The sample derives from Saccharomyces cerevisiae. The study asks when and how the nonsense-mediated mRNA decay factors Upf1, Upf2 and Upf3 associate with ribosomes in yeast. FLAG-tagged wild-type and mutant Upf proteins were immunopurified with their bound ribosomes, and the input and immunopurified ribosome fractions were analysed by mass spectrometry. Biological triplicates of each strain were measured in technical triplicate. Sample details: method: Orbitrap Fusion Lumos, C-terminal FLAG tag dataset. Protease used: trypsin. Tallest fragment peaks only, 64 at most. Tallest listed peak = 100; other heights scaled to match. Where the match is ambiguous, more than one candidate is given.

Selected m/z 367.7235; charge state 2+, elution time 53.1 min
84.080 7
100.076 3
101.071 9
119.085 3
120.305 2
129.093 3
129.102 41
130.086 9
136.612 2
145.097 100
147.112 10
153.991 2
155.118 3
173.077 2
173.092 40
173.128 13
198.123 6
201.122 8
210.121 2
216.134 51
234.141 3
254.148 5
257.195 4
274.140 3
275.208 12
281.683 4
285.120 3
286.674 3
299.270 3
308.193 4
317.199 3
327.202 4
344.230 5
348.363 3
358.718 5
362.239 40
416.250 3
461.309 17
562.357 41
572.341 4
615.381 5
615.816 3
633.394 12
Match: TATVSKK, near certain
Mods: none; Mass error: -1.3 ppm; Intensity explained: 88%; Cleavages seen: 6 of 6; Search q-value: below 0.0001; Residues whose order the peaks leave open: none
Peak assignments: immonium K-NH3 at 84.080; y1-H2O at 129.102; y1-NH3 at 130.086; a2 at 145.097; y1 at 147.112; b2 at 173.092; internal-TV-CO at 173.128; internal-SK-H2O at 198.123; internal-TV at 201.122; internal-SK at 216.134; y2-H2O at 257.195; b3 at 274.140; y2 at 275.208; y5++ at 281.683; y6-H2O++ at 308.193; y6++ at 317.199; y3-H2O at 344.230; prec-H2O++ at 358.718; y3 at 362.239; internal-TVSK at 416.250; y4 at 461.309; y5 at 562.357; y6-H2O at 615.381; y6 at 633.394